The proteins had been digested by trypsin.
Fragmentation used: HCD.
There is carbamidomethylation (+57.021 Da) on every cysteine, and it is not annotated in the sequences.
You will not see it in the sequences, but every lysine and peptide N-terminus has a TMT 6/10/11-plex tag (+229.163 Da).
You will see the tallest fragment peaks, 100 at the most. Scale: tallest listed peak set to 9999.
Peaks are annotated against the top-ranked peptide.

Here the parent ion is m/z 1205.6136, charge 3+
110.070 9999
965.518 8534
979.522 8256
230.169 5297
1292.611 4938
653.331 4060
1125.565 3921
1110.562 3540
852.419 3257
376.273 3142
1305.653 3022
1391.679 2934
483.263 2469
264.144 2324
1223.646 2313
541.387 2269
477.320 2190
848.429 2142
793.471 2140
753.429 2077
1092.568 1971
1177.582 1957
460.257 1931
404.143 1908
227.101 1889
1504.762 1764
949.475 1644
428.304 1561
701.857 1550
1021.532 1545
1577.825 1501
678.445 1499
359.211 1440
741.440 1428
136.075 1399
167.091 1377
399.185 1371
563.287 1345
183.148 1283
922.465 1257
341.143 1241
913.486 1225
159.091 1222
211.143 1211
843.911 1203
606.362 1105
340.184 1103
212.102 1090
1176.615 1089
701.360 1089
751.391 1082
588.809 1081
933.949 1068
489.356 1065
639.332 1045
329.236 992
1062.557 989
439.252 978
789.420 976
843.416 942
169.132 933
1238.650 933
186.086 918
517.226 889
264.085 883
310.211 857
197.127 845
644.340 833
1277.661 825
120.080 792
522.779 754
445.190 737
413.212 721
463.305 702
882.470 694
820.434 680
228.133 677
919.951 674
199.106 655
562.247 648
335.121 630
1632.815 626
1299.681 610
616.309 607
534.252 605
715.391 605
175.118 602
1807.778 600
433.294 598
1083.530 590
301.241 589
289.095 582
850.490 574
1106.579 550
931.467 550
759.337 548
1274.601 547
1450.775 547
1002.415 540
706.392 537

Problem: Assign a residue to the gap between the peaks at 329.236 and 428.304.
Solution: Gap of 99.068 observed, consistent with residue mass 99.068 for valine (V).

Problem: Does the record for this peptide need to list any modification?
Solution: No modifications to list.

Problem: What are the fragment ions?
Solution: 376.273: y1, 477.320: y2, 606.362: y3, 753.429: y4, 882.470: y5, 979.522: y6, 1110.562: y7, 1223.646: y8, 1450.775: y10, 329.236: b1, 428.304: b2, 541.387: b3, 678.445: b4, 793.471: b5, 850.490: b6, 965.518: b7, 483.263: b7++, 1176.615: b9, 588.809: b9++, 1305.653: b10, 653.331: b10++, 701.857: b11++, 751.391: b12++, 852.419: b14++, 933.949: b15++, 522.779: b8-H2O++, 843.416: b14-H2O++, 843.911: b14-NH3++, 301.241: a1, 1277.661: a10, 169.132: internal PV-CO, 186.086: internal NA, 197.127: internal PV, 199.106: internal EP-CO, 212.102: internal PN, 227.101: internal EP, 228.133: internal IN, 341.143: internal PNE, 399.185: internal PVSD, 413.212: internal INAN, 562.247: internal PVSDY, 110.070: imm(H), 120.080: imm(F), 136.075: imm(Y), 230.169: cleaved tag

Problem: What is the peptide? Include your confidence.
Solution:
- VVLHDGDPNEPVSDYINANIIMPEFETK (confident, 99%)

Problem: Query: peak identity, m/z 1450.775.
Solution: The peak at m/z 1450.775 comes from y10, that is, the last 10 residues (NIIMPEFETK), charge 1+.

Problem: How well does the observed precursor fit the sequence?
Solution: The calculated m/z comes out at 1205.6199, for an error of -5.3 ppm.